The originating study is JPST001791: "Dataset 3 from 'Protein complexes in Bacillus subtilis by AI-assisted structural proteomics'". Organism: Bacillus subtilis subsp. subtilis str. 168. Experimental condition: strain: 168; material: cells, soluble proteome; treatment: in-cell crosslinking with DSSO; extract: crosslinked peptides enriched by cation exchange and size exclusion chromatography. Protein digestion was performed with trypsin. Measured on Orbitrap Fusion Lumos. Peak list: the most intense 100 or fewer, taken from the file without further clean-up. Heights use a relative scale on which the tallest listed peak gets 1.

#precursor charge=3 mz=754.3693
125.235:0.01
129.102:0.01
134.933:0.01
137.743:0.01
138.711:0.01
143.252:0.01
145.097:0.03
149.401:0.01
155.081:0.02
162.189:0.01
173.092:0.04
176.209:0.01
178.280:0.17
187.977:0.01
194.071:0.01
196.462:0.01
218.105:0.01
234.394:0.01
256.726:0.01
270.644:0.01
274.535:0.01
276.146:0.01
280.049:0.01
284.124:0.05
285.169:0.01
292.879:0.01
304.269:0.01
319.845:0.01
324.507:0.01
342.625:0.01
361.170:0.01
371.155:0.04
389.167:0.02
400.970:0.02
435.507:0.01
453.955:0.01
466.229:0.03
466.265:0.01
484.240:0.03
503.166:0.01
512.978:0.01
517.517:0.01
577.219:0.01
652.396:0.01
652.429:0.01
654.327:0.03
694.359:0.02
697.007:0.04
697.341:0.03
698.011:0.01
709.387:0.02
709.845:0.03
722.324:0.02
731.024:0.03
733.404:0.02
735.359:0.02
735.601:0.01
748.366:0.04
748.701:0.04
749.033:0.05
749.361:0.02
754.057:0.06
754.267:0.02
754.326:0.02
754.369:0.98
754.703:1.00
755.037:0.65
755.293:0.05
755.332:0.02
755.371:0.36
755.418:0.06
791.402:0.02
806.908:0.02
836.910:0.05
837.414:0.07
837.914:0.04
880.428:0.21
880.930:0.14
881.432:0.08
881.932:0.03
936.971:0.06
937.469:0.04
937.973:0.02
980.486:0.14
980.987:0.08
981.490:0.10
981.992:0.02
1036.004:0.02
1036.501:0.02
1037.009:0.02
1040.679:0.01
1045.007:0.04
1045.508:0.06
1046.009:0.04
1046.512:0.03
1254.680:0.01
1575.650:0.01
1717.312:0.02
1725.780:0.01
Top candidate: ATESISGETYGKDNVKDTAFK, probability 90%
Formula: C97H153N25O37 | Monoisotopic mass: 2260.0859 Da | Precursor mass error: +0.1 ppm | Intensity explained: 81% | Backbone bonds with an ion: 7 of 20 | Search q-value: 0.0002 | Source protein: Alanine--tRNA ligase (alaS, O34526) | Position in protein: 256-276 | Taxon: Bacillus subtilis | Measured neutral mass: 2260.086 Da | Order taken from the database: A1-T2, G7-V15, K16-D17, T18-K21
Peak labels:
466.265 → y4
709.387 → y6
836.910 → y15²⁺
880.428 → y16²⁺
936.971 → y17²⁺
980.486 → y18²⁺
1045.007 → y19²⁺
697.007 → y19³⁺
173.092 → b2
389.167 → b4
129.102 → y1-H2O
1036.004 → y19-H2O²⁺
155.081 → b2-H2O
284.124 → b3-H2O
371.155 → b4-H2O
484.240 → b5-H2O
145.097 → a2
361.170 → a4
748.366 → precursor-H2O³⁺
754.369 → precursor³⁺
697.341 → y19³⁺+i
748.701 → precursor-H2O³⁺+i
749.033 → precursor-H2O³⁺+2i
749.361 → precursor-H2O³⁺+3i
754.703 → precursor³⁺+i
755.037 → precursor³⁺+2i
755.371 → precursor³⁺+3i
837.414 → y15²⁺+i
837.914 → y15²⁺+2i
880.930 → y16²⁺+i
881.432 → y16²⁺+2i
881.932 → y16²⁺+3i
937.469 → y17²⁺+i
937.973 → y17²⁺+2i
980.987 → y18²⁺+i
981.490 → y18²⁺+2i
981.992 → y18²⁺+3i
1036.501 → y19-H2O²⁺+i
1037.009 → y19-H2O²⁺+2i
1045.508 → y19²⁺+i
1046.009 → y19²⁺+2i
1046.512 → y19²⁺+3i